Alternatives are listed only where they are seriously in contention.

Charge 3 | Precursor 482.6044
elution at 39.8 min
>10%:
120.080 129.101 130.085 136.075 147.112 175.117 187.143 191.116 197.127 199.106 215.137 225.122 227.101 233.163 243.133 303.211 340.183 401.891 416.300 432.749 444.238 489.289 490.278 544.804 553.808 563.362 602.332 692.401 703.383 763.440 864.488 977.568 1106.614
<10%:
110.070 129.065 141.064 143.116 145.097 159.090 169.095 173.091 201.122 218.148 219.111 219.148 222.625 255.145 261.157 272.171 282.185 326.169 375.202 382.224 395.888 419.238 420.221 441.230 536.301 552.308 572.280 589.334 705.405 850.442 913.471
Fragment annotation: 120.080 (imm(F)), 145.097 (internal TA-CO), 173.091 (internal TA), 175.117 (y1+), 199.106 (internal PE-CO), 215.137 (a2+), 225.122 (b2-H2O+), 227.101 (internal PE), 233.163 (internal FI-CO), 243.133 (b2+), 261.157 (internal FI), 282.185 (y4++), 303.211 (y2+), 340.183 (b3+), 382.224 (y6++), 401.891 (y10+++), 416.300 (y3+), 432.749 (y7++), 441.230 (internal PELT), 489.289 (y8++), 544.804 (y9-H2O++), 553.808 (y9++), 563.362 (y4+), 602.332 (y10++), 692.401 (y5+), 763.440 (y6+), 864.488 (y7+), 977.568 (y8+), 1106.614 (y9+)
Interpretation: ELPELTAEFIKR [99%]
Chemical formula: C66H108N16O20
Monoisotopic mass: 1444.7926 Da
Bond coverage: 10 of 11
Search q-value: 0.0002
Observed mass: 1444.791 Da
Order not fixed by the main ion series: E1-L2

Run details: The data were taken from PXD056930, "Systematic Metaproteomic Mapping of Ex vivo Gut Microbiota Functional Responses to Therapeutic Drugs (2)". Sample conditions: organism: human gut metagenome; material: feces (ex vivo cultured gut microbiota). Proteolysis was carried out with trypsin. Mass spectrometer: Orbitrap Exploris 480. Fragmentation method: HCD.